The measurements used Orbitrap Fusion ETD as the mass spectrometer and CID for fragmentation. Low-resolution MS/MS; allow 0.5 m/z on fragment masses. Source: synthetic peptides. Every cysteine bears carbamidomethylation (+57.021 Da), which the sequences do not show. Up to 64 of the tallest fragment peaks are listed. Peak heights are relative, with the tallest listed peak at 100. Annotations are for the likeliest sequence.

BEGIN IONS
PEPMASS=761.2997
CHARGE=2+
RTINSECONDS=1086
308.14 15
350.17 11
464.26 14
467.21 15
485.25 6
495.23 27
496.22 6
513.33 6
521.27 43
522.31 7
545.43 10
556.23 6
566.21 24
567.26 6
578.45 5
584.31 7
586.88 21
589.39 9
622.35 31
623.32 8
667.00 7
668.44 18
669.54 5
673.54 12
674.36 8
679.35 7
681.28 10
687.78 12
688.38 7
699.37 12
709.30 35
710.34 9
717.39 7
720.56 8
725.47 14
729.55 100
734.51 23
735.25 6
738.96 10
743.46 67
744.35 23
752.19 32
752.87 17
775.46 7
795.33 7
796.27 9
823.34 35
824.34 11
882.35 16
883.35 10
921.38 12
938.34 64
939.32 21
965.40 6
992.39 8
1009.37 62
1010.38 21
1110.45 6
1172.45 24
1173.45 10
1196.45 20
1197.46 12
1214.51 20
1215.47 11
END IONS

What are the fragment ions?
y2 (308.14) | y3 (464.26) | y4 (521.27) | y5 (622.35) | y6 (709.30) | y7 (823.34) | y8 (938.34) | y9 (1009.37) | y10 (1172.45) | y10^2 (586.88) | y11^2 (668.44) | b3 (350.17) | b4 (513.33) | b5 (584.31) | b6 (699.37) | b11 (1214.51) | y8-NH3 (921.38) | y9-NH3 (992.39) | b4-H2O (495.23) | b5-H2O (566.21) | b6-H2O (681.28) | b7-H2O (795.33) | b7-NH3 (796.27) | b8-H2O (882.35) | b11-H2O (1196.45) | a4 (485.25) | a5 (556.23) | b12^2 or y12-H2O^2 (687.78) | parent-H2O^2 (752.19) | b4-H2O isotope (496.22) | y4 isotope (522.31) | y5 isotope (623.32) | y6 isotope (710.34) | y7 isotope (824.34) | y8 isotope (939.32) | y9 isotope (1010.38) | y10 isotope (1173.45) | b11 isotope (1215.47)

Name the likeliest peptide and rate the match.
EGYYADNSTGRCE [confident, 99%]

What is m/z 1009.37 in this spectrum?
m/z 1009.37 = y9; the last 9 residues (ADNSTGRCE), charge 1+.